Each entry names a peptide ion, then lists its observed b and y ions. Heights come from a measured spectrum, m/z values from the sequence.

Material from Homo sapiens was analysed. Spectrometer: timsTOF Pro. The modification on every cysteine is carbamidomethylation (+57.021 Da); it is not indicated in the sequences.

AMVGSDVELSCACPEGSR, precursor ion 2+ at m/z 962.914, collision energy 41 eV
(203.085, 728) = b2
(319.172, 372) = y3
(446.207, 767) = b5
(545.268, 519) = y5
(561.234, 991) = b6
(660.302, 658) = b7
(705.298, 705) = y6
(776.336, 999) = y7
(789.345, 782) = b8
(902.429, 782) = b9
(936.366, 496) = y8
(1023.398, 426) = y9
(1136.482, 573) = y10
(1220.529, 418) = b12
(1265.525, 480) = y11

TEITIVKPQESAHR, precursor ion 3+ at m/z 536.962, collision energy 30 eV
(231.098, 611) = b2
(312.178, 618) = y2
(344.182, 902) = b3
(412.704, 638) = y7^2
(445.229, 777) = b4
(476.752, 770) = y8^2
(526.286, 687) = y9^2
(558.313, 62) = b5
(582.828, 90) = y10^2
(599.290, 618) = y5
(633.352, 999) = y11^2
(689.894, 923) = y12^2
(727.348, 395) = y6
(824.401, 513) = y7
(952.496, 888) = y8
(1051.564, 354) = y9

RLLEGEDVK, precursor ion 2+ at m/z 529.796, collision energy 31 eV
(246.181, 25) = y2
(361.208, 175) = y3
(383.277, 119) = b3
(512.319, 127) = b4
(547.272, 53) = y5
(569.341, 100) = b5
(676.315, 50) = y6
(698.383, 315) = b6
(789.399, 40) = y7
(813.410, 999) = b7
(902.483, 10) = y8
(912.479, 226) = b8

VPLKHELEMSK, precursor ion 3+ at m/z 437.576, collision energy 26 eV
(365.185, 641) = y3
(437.210, 999) = y7^2
(494.228, 634) = y4
(501.258, 682) = y8^2
(557.800, 785) = y9^2
(606.326, 703) = y10^2
(607.312, 737) = y5
(736.355, 772) = y6
(873.413, 641) = y7
(1001.508, 503) = y8
(1114.593, 386) = y9

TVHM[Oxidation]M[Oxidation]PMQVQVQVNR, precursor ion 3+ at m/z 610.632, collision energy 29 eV
(365.157, 646) = b6^2
(388.230, 541) = y3
(485.218, 320) = b4
(494.706, 673) = b8^2
(516.289, 353) = y4
(544.240, 447) = b9^2
(608.270, 430) = b10^2
(615.357, 260) = y5
(632.253, 342) = b5
(743.416, 999) = y6
(842.484, 315) = y7
(860.346, 304) = b7
(970.543, 425) = y8
(988.405, 359) = b8
(1087.473, 502) = b9

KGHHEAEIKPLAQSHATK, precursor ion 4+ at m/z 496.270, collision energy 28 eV
(395.186, 999) = b7^2
(456.257, 595) = y4
(543.289, 721) = y5
(589.284, 595) = b5
(660.321, 690) = b6
(671.347, 523) = y6
(742.384, 428) = y7
(789.364, 698) = b7
(855.468, 698) = y8
(952.521, 436) = y9

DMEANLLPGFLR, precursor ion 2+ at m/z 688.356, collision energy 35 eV
(376.117, 612) = b3
(435.271, 756) = y3
(492.293, 927) = y4
(589.346, 630) = y5
(674.281, 702) = b6
(702.430, 999) = y6
(815.514, 810) = y7
(929.557, 693) = y8
(1000.594, 450) = y9

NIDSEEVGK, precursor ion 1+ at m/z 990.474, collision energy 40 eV
(432.245, 999) = y4
(561.288, 809) = y5
(648.320, 669) = y6
(688.278, 539) = b6
(763.347, 739) = y7
(787.347, 929) = b7

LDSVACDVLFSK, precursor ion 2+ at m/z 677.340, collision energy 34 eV
(316.150, 419) = b3
(381.213, 387) = y3
(415.219, 999) = b4
(494.297, 483) = y4
(593.366, 588) = y5
(708.393, 790) = y6
(761.313, 669) = b7
(860.382, 540) = b8
(868.423, 612) = y7
(939.460, 379) = y8
(1038.529, 588) = y9
(1125.561, 701) = y10
(1240.588, 508) = y11

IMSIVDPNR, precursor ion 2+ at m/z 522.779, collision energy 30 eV
(245.132, 290) = b2
(332.164, 318) = b3
(386.215, 990) = y3
(501.242, 833) = y4
(544.316, 244) = b5
(600.310, 999) = y5
(713.394, 342) = y6
(800.426, 506) = y7
(931.467, 546) = y8

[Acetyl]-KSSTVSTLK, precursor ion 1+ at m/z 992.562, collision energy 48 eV
(446.225, 442) = b4
(448.277, 999) = y4
(545.293, 300) = b5
(547.345, 706) = y5
(648.393, 806) = y6
(735.425, 706) = y7
(846.457, 485) = b8

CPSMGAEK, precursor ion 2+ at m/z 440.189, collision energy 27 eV
(276.155, 999) = y2
(404.214, 820) = y4
(533.185, 559) = b5
(535.254, 470) = y5
(622.286, 380) = y6
(719.339, 358) = y7